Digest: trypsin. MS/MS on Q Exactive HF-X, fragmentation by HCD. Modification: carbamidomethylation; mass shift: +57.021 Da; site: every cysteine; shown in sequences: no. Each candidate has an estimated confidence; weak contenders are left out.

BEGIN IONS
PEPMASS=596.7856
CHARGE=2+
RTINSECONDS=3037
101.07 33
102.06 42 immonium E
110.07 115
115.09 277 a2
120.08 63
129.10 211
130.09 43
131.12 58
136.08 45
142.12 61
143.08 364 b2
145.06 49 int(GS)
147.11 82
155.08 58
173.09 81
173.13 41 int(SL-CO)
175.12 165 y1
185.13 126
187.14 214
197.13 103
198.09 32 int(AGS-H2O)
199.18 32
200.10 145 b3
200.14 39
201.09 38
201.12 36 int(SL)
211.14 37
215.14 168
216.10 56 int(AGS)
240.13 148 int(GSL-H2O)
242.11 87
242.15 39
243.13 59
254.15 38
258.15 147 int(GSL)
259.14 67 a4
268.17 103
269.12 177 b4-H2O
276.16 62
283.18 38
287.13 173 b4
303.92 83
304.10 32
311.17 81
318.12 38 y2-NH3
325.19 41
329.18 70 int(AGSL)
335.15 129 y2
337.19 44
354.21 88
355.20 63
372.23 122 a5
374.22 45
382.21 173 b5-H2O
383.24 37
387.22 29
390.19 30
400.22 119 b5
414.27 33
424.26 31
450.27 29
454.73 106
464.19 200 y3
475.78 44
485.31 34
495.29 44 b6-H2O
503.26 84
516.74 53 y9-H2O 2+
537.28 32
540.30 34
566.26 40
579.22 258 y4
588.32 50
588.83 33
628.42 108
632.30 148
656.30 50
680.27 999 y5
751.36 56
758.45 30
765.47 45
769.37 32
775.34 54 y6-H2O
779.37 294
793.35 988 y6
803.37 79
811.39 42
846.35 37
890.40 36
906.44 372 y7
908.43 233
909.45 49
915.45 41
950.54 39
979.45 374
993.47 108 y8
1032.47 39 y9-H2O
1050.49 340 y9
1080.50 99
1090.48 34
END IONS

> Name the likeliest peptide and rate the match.
AAGSLLTDECR, probability 0.99
Probably mixed in: LTAEFEEAQR/2 at m/z 597.29, with b2 (215.14), y3 (374.22), y4 (503.26), y5 (632.30), y6 (779.37), y8 (979.45), y9 (1080.50)